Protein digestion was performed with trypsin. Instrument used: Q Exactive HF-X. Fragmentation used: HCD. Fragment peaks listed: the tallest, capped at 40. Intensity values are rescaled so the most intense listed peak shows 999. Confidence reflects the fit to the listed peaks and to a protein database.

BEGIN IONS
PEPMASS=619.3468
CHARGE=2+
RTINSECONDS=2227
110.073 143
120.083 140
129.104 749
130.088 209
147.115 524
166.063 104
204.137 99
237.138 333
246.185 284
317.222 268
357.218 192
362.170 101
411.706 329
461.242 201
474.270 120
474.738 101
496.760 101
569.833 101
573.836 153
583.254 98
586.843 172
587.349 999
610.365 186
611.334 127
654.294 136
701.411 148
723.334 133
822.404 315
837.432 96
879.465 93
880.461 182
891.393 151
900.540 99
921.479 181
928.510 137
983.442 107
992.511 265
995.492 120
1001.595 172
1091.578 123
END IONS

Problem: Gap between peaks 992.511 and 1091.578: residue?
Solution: The gap is 99.067, which matches valine (V), residue mass 99.068.

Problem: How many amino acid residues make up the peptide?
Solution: 11 residues in total.

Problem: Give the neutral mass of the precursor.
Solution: 1236.679 Da, obtained as 2 × (m/z − 1.00728).

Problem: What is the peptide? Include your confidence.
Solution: M(ox)RGTFNVVAVK
Probability: 99%

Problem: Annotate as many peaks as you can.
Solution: 587.349 = prec-CH4SO++ | 129.104 = y1-H2O | 147.115 = y1 | 411.706 = b7++ | 822.404 = b7 | 246.185 = y2 | 317.222 = y3 | 992.511 = b9 | 130.088 = y1-NH3 | 461.242 = b8++ | 921.479 = b8 | 120.083 = imm F | 928.510 = b9-CH4SO | 723.334 = b6 | 1091.578 = b10 | 496.760 = b9++ | 362.170 = b6++